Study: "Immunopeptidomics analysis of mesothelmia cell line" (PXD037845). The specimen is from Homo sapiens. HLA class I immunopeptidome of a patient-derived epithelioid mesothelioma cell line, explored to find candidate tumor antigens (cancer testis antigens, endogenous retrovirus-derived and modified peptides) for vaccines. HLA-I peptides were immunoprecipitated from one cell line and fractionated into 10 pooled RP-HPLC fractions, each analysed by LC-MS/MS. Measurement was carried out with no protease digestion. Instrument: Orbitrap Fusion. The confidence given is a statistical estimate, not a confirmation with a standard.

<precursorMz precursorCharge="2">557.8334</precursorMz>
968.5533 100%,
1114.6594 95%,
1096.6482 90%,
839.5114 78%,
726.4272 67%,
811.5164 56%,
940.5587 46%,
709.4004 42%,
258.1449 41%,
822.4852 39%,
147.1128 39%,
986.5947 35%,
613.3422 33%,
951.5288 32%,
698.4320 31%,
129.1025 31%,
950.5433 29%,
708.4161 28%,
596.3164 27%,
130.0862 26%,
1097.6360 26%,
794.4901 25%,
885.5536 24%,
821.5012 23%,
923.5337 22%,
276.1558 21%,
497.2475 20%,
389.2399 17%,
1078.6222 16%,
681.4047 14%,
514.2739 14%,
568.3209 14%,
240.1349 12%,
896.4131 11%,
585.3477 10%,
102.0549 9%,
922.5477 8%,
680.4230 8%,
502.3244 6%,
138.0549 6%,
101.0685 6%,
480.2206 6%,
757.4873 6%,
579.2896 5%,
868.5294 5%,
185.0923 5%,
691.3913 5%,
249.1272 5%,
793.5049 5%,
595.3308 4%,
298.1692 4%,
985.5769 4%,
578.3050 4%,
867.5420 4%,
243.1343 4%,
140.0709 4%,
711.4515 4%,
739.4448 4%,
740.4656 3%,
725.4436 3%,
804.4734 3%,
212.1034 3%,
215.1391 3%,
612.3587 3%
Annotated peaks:
y1	147.1128
y2	276.1558
y3	389.2399
y4	502.3244
y6	757.4873
y7	885.5536
y8	986.5947
b4	514.2739
b5	613.3422
b6	726.4272
b7	839.5114
b8	968.5533
y1-H2O	129.1025
y1-NH3	130.0862
y2-H2O	258.1449
y6-NH3	740.4656
y7-H2O	867.5420
y7-NH3	868.5294
b2-H2O	212.1034
b4-NH3	497.2475
b4-NH3^2+	249.1272
b5-H2O	595.3308
b5-NH3	596.3164
b5-H2O^2+	298.1692
b6-H2O	708.4161
b6-NH3	709.4004
b7-H2O	821.5012
b7-NH3	822.4852
b8-H2O	950.5433
b8-NH3	951.5288
a5	585.3477
a6	698.4320
a7	811.5164
a8	940.5587
parent	1114.6594
internal-LE-CO	215.1391
internal-LE	243.1343
Imm-E	102.0549
Rank 1: QTQRVLLEK (secure, 99%)
Modifications: none
Molecular formula: C48H87N15O15
Calculated mass: 1113.6506 Da
Share of listed intensity explained: 77%
Backbone bonds with an ion: 8 of 8
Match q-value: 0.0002
From protein: Protein LMBR1L (LMBR1L, Q6UX01)
Precursor neutral mass: 1113.652 Da